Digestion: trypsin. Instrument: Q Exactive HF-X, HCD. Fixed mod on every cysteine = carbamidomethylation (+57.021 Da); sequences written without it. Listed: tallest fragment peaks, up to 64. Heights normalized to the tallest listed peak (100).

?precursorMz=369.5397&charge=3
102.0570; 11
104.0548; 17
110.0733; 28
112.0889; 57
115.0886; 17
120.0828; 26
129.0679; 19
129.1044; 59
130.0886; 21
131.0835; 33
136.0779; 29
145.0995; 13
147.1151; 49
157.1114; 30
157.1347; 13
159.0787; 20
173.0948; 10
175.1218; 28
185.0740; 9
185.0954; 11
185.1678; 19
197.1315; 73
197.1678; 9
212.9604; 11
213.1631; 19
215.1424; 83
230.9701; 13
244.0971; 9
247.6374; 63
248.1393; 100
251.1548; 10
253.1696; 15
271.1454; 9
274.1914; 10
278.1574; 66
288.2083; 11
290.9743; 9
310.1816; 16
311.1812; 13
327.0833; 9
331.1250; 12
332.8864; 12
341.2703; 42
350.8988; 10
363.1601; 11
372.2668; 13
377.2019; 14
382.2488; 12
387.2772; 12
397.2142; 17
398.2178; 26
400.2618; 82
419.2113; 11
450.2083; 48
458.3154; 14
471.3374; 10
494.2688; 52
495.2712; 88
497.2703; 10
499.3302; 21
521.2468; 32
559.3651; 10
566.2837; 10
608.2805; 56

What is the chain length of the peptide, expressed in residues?
Its length is 11 residues.

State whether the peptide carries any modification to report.
No modifications to list.

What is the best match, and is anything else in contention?
1) KSALVSAGDMK [99%]

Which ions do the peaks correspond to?
- 104.0548: immonium M
- 129.1044: y1-H2O
- 130.0886: y1-NH3
- 147.1151: y1
- 244.0971: int. AGD
- 278.1574: y2
- 372.2668: a4
- 382.2488: b4-H2O
- 400.2618: b4
- 450.2083: y4
- 471.3374: a5
- 499.3302: b5
- 521.2468: y5
- 608.2805: y6